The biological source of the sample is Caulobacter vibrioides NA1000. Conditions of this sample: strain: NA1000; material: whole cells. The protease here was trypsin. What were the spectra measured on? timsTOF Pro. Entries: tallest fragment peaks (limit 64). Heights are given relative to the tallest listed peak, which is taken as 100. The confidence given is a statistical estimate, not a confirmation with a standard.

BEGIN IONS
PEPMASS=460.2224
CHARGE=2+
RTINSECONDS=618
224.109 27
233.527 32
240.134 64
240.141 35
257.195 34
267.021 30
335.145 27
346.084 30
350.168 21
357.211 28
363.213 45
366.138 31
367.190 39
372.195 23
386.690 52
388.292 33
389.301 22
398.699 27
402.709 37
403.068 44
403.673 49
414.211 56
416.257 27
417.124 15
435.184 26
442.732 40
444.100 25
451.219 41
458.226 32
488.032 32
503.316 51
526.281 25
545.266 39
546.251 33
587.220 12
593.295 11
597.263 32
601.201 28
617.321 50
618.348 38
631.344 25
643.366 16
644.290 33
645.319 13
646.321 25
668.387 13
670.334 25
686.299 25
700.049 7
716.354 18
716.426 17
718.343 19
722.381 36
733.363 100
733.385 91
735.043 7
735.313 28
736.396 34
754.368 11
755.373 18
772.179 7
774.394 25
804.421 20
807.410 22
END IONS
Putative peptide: DAN[Deamidated]DDLKK
Reliability: very high
Mods: deamidation on N3; Monoisotopic mass: 918.4294 Da; Precursor error: +0.9 ppm; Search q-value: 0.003; Organism: Caulobacter vibrioides
Peak assignments:
m/z 388.292: y3+
m/z 503.316: y4+
m/z 618.348: y5+
m/z 733.363: y6+
m/z 367.190: y6++
m/z 804.421: y7+
m/z 402.709: y7++
m/z 417.124: b4+
m/z 257.195: y2-H2O+
m/z 716.354: y6-NH3+
m/z 451.219: precursor-H2O++